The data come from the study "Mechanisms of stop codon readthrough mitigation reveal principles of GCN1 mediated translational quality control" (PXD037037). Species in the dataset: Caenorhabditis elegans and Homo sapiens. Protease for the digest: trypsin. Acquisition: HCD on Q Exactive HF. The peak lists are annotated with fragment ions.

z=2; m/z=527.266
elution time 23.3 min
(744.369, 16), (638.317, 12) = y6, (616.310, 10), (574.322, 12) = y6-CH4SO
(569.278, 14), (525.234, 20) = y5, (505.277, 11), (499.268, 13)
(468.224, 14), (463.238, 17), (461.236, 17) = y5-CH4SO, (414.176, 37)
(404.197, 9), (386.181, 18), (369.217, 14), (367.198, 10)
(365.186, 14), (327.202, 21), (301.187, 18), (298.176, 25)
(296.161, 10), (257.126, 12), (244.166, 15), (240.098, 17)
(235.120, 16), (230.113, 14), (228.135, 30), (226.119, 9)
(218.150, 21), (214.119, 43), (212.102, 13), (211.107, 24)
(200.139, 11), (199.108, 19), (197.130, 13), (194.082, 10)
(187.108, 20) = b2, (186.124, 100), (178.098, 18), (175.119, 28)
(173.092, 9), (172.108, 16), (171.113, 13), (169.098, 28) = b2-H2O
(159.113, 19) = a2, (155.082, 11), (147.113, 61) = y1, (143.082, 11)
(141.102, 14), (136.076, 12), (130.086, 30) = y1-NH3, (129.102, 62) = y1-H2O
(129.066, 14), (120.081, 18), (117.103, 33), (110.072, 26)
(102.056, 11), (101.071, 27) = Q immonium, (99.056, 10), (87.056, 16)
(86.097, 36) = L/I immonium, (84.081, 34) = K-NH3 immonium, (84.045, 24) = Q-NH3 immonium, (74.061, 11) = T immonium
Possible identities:
  VSTQIGSSM(+15.99)K (prob. 90%)
Modified residues: oxidation on M9; Bond coverage: 4 of 9; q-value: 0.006; Protein match: Multifunctional protein pyr-1 (pyr-1, Q18990); Residues: 749-758; Protein's organism: Caenorhabditis elegans